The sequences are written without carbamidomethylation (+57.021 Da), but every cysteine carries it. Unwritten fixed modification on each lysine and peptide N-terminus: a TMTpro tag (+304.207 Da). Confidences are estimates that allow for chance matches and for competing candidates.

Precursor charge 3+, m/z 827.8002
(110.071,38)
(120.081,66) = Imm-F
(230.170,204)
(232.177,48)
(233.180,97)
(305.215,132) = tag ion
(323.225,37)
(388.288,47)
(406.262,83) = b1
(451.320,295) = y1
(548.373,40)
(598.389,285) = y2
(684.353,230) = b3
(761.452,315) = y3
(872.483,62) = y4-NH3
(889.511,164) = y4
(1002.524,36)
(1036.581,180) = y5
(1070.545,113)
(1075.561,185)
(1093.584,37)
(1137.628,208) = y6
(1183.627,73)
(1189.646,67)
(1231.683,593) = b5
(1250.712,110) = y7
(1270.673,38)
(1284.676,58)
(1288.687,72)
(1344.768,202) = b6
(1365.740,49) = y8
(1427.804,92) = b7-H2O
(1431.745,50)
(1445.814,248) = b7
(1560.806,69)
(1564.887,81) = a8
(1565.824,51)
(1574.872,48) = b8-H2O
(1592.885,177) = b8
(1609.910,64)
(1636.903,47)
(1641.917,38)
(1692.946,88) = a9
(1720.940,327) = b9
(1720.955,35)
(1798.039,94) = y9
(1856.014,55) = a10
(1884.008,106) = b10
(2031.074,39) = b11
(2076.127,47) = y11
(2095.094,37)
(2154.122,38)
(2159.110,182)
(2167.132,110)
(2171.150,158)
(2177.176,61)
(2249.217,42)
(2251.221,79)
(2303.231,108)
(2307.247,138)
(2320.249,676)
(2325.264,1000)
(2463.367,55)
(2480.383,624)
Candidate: TYDKDITFQYFK, near certain
Elemental formula: C99[13C]21H180N18[15N]6O31
Precursor error: +0.6 ppm
Intensity explained: 47%
Bond coverage: 10 of 11
Protein: Calcipressin-1 (Rcan1, Q6IN33)
Protein positions: 38-49
Order not shown by the fragments: Y2-D3

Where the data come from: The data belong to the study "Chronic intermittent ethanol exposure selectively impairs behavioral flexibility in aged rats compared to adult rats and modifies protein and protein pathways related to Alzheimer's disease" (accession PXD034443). Sample: Rattus norvegicus. Proteins were proteolysed with trypsin. Acquisition was done on Q Exactive HF.